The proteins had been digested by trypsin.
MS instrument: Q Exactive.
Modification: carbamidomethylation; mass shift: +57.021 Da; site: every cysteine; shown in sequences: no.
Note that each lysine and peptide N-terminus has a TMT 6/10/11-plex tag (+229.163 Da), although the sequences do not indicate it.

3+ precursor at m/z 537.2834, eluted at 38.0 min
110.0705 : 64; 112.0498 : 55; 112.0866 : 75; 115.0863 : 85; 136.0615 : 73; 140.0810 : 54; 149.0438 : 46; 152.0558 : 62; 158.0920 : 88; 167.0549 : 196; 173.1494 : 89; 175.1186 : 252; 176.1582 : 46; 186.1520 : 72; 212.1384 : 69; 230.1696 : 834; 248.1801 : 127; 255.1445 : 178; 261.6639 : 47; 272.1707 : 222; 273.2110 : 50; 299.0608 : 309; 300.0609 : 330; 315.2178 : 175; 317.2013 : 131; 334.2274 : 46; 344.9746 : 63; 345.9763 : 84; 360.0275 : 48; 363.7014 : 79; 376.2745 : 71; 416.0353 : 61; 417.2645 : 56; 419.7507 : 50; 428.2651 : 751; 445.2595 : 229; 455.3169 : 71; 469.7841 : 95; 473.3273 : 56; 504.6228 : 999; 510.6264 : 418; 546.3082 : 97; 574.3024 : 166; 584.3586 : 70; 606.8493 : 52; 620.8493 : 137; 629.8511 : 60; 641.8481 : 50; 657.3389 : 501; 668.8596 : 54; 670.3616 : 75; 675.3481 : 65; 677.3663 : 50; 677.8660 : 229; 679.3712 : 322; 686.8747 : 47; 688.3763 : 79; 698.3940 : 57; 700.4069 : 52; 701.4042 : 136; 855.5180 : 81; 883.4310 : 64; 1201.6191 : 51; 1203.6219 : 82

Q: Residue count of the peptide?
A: A total of 9 residues.

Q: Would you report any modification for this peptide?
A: Yes - phosphorylation on T4.

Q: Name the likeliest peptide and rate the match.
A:
1. SQET(+79.97)PEKPR: 0.99

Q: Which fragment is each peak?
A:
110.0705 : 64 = unknown; 112.0498 : 55 = unknown; 112.0866 : 75 = R-NH3 immonium; 115.0863 : 85 = unknown; 136.0615 : 73 = unknown; 140.0810 : 54 = unknown; 149.0438 : 46 = unknown; 152.0558 : 62 = unknown; 158.0920 : 88 = y1-NH3; 167.0549 : 196 = unknown; 173.1494 : 89 = unknown; 175.1186 : 252 = y1; 176.1582 : 46 = unknown; 186.1520 : 72 = unknown; 212.1384 : 69 = unknown; 230.1696 : 834 = whole tag; 248.1801 : 127 = unknown; 255.1445 : 178 = y2-NH3; 261.6639 : 47 = unknown; 272.1707 : 222 = y2; 273.2110 : 50 = unknown; 299.0608 : 309 = unknown; 300.0609 : 330 = unknown; 315.2178 : 175 = y3^2; 317.2013 : 131 = b1; 334.2274 : 46 = unknown; 344.9746 : 63 = unknown; 345.9763 : 84 = unknown; 360.0275 : 48 = unknown; 363.7014 : 79 = unknown; 376.2745 : 71 = unknown; 416.0353 : 61 = unknown; 417.2645 : 56 = a2; 419.7507 : 50 = y5-NH3^2; 428.2651 : 751 = y5^2; 445.2595 : 229 = b2; 455.3169 : 71 = int. KP; 469.7841 : 95 = y6-H3PO4^2; 473.3273 : 56 = unknown; 504.6228 : 999 = precursor-H3PO4^3; 510.6264 : 418 = unknown; 546.3082 : 97 = a3; 574.3024 : 166 = b3; 584.3586 : 70 = int. PEK; 606.8493 : 52 = unknown; 620.8493 : 137 = b7-H3PO4^2; 629.8511 : 60 = unknown; 641.8481 : 50 = unknown; 657.3389 : 501 = b4-H3PO4; 668.8596 : 54 = unknown; 670.3616 : 75 = unknown; 675.3481 : 65 = unknown; 677.3663 : 50 = unknown; 677.8660 : 229 = unknown; 679.3712 : 322 = unknown; 686.8747 : 47 = unknown; 688.3763 : 79 = unknown; 698.3940 : 57 = unknown; 700.4069 : 52 = unknown; 701.4042 : 136 = unknown; 855.5180 : 81 = y5; 883.4310 : 64 = b6-H3PO4; 1201.6191 : 51 = unknown; 1203.6219 : 82 = unknown

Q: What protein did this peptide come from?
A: Male-specific lethal 1 homolog (MSL1, Q68DK7), residues 383 to 391.

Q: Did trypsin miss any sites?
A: None present.